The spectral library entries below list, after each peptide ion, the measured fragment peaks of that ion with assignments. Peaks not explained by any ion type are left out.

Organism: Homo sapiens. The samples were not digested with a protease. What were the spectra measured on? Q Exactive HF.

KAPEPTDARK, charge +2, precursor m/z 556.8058
129.10	162 <y1-H2O+>
200.14	33 <b2+>
374.25	36 <y3+>
426.24	11 <b4+>
548.29	14 <prec-NH3++>
687.38	151 <y6+>
739.36	38 <b7+>
816.42	14 <y7+>
913.48	518 <y8+>
984.51	175 <y9+>
1112.61	1000 <prec+>
Confidence: firm

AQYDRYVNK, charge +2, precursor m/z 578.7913
129.10	151 <y1-H2O+>
130.09	11 <y1-NH3+>
147.11	32 <y1+>
183.08	27 <b2-NH3+>
200.10	60 <b2+>
244.13	18 <y2-NH3+>
261.16	48 <y2+>
634.30	14 <b5+>
679.39	25 <y5+>
777.39	13 <y6-NH3+>
794.42	34 <y6+>
797.36	28 <b6+>
868.43	63 <a7+>
896.43	135 <b7+>
939.47	13 <y7-H2O+>
940.46	63 <y7-NH3+>
957.48	245 <y7+>
1010.47	78 <b8+>
1068.52	34 <y8-NH3+>
1085.54	49 <y8+>
1156.58	1000 <prec+>
Confidence: firm

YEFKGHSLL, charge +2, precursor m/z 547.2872
102.06	43 <immonium E>
120.08	83 <immonium F>
132.10	50 <y1+>
136.08	405 <immonium Y>
173.13	111 <int. SL-CO>
195.09	28 <int. GH>
201.12	79 <int. SL>
245.19	68 <y2+>
265.12	488 <a2+>
276.17	29 <int. FK>
293.11	383 <b2+>
381.68	53 <b6++>
392.23	25 <y7-H2O++>
469.28	31 <y4+>
470.25	25 <int. FKGH>
526.30	84 <y5+>
654.40	151 <y6+>
734.37	70 <a6+>
762.36	156 <b6+>
783.45	116 <y7-H2O+>
801.46	828 <y7+>
821.40	103 <a7+>
831.38	305 <b7-H2O+>
849.39	671 <b7+>
912.50	175 <y8-H2O+>
930.51	299 <y8+>
934.48	403 <a8+>
944.46	212 <b8-H2O+>
962.48	242 <b8+>
1093.57	1000 <prec+>
Confidence: firm

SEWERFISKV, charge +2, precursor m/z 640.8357
120.08	31 <immonium F>
159.09	25 <immonium W>
189.09	46 <a2+>
217.08	28 <b2+>
246.18	35 <y2+>
333.21	37 <y3+>
688.31	19 <b5+>
749.47	22 <y6+>
835.38	36 <b6+>
878.51	23 <y7+>
920.46	57 <a7+>
948.46	215 <b7+>
1007.50	14 <a8+>
1017.48	43 <b8-H2O+>
1035.49	196 <b8+>
1064.59	128 <y8+>
1163.59	33 <b9+>
1193.64	14 <y9+>
1280.67	1000 <prec+>
Confidence: firm